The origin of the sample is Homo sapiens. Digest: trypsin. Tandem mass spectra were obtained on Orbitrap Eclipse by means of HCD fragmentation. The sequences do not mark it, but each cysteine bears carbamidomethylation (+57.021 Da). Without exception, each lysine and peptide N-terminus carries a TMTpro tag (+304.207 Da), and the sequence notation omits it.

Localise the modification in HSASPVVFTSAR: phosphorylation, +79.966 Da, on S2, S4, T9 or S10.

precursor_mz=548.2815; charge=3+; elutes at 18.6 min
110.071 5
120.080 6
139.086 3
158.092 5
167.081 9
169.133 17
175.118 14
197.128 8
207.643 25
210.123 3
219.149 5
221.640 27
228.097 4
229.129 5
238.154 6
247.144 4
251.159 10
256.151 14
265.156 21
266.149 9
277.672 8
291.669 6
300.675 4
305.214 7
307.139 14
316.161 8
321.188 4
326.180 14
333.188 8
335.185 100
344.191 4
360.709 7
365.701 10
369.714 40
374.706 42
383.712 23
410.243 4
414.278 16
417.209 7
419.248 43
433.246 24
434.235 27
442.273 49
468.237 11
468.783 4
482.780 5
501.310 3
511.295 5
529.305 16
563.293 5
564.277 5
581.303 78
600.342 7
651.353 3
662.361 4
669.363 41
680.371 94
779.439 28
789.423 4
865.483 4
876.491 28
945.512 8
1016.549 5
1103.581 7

ion(s): b2^2+ at 265.156, b2 at 529.305 and b3 at 600.342 | fits: S4 | does not fit: S2. The site that agrees with y5 at 581.303, y6 at 680.371 and y8 at 876.491 is S4 and not T9. Putting the modification on S4 matches y5 at 581.303, y6 at 680.371 and y8 at 876.491; putting it on S10 does not. Localized to S4: HSAS[Phospho]PVVFTSAR.

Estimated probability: 99%
Ion assignments: 110.071 immonium H, 120.080 immonium F, 158.092 y1-NH3, 169.133 internal PV-CO, 175.118 y1, 197.128 internal PV, 219.149 internal VF-CO, 221.640 b1^2+, 229.129 y2-NH3, 247.144 internal VF, 256.151 b2-H2O^2+, 265.156 b2^2+, 291.669 b3-H2O^2+, 300.675 b3^2+, 305.214 whole tag, 316.161 y3-NH3, 333.188 y3, 335.185 b4-H3PO4^2+, 383.712 b5-H3PO4^2+, 414.278 a1, 417.209 y4-NH3, 433.246 b6-H3PO4^2+, 434.235 y4, 442.273 b1, 482.780 b7-H3PO4^2+, 501.310 a2, 511.295 b2-H2O, 529.305 b2, 563.293 y5-H2O, 564.277 y5-NH3, 581.303 y5, 600.342 b3, 662.361 y6-H2O, 669.363 b4-H3PO4, 680.371 y6, 779.439 y7, 865.483 b6-H3PO4, 876.491 y8, 945.512 y9-H3PO4, 1016.549 y10-H3PO4, 1103.581 y11-H3PO4